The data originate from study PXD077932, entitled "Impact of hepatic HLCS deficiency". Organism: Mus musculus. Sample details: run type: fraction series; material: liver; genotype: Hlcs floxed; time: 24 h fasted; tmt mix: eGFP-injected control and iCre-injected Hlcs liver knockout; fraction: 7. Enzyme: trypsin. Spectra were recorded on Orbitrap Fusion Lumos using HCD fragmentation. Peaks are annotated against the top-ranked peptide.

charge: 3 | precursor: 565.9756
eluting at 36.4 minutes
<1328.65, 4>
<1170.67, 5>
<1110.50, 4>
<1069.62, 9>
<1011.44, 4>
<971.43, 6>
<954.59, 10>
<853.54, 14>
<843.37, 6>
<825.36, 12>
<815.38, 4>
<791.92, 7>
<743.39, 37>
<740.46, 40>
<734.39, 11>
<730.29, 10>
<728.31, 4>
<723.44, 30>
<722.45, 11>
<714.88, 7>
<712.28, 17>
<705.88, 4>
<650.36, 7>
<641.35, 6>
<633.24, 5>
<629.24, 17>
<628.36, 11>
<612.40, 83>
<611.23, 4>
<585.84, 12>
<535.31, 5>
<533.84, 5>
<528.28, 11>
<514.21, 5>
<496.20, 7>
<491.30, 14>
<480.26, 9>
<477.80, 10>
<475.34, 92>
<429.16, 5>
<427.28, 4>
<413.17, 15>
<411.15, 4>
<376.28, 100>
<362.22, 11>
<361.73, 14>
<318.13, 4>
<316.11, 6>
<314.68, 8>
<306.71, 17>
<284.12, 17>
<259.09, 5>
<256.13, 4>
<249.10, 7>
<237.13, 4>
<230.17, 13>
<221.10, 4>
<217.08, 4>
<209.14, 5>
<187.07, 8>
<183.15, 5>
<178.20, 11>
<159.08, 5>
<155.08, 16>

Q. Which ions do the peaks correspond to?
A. 155.08 (internal PG); 159.08 (internal GE-CO); 183.15 (a2); 187.07 (internal GE); 209.14 (internal HV-CO); 217.08 (internal TD); 230.17 (cleaved tag); 237.13 (internal HV); 259.09 (internal EE); 284.12 (internal PGE); 306.71 (y3^2); 316.11 (internal GEE); 318.13 (internal TDT); 362.22 (y4-NH3^2); 376.28 (y1); 413.17 (internal PGEE); 427.28 (y5^2); 475.34 (y2); 477.80 (y6^2); 514.21 (internal PGEET); 528.28 (y12^3); 535.31 (y7^2); 585.84 (y8^2); 612.40 (y3); 629.24 (internal PGEETD); 641.35 (y9-H2O^2); 650.36 (y9^2); 705.88 (y10-H2O^2); 714.88 (y10^2); 722.45 (y4-H2O); 723.44 (y4-NH3); 734.39 (y11-H2O^2); 740.46 (y4); 743.39 (y11^2); 791.92 (y12^2); 815.38 (a8); 825.36 (b8-H2O); 843.37 (b8); 853.54 (y5); 954.59 (y6); 1069.62 (y7); 1170.67 (y8)

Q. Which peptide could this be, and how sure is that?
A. IPGEETDTIQHVK(+229.16), probability 0.99